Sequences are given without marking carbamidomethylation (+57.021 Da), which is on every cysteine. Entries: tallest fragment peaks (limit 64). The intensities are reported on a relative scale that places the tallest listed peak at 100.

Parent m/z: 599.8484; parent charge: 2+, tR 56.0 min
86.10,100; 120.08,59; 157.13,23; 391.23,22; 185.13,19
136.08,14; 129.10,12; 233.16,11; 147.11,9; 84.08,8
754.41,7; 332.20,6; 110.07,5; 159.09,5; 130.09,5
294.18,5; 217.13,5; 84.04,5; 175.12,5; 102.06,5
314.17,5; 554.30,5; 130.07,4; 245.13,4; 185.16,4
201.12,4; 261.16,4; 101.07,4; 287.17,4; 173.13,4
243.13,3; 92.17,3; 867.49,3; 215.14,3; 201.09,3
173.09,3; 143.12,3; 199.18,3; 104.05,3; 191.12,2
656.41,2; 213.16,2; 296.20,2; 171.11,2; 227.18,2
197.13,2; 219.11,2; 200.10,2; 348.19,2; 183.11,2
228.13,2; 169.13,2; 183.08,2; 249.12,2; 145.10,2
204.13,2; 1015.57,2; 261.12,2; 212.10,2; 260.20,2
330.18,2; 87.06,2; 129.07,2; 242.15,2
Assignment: LAFLSLYPFK (very strong)
PTMs: none
Molecular formula: C62H91N11O13
Calculated monoisotopic mass: 1197.6798 Da
Precursor mass error: +2.1 ppm
Intensity explained: 77%
Bond coverage: 7 of 9
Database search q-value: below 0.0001
Protein match: Extracellular solute-binding protein (VSAL_I1211, B6EJN1)
Residues: 404-413
Observed mass: 1197.682 Da
Interpreted peaks: 147.11: y1, 294.18: y2, 391.23: y3, 554.30: y4, 754.41: y6, 867.49: y7, 185.13: b2, 332.20: b3, 129.10: y1-H2O, 130.09: y1-NH3, 157.13: a2, 173.13: internal LS-CO, 183.11: internal LS-H2O, 191.12: internal AF-CO, 201.12: internal LS, 217.13: internal PF-CO, 219.11: internal AF, 233.16: internal FL-CO, 245.13: internal PF, 261.12: internal YP, 261.16: internal FL, 330.18: internal FLS-H2O, 348.19: internal FLS, 84.08: imm(K-NH3), 86.10: imm(L/I), 120.08: imm(F), 136.08: imm(Y)

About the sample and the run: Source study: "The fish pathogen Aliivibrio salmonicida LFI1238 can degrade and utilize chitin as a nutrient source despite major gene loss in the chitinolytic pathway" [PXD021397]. The sample originates from Aliivibrio salmonicida LFI1238. Sample details: strain: LFI1238; medium: minimal medium with 1% beta-chitin as sole carbon source; time: mid-exponential phase. Enzyme: trypsin. Acquired on Q Exactive with HCD.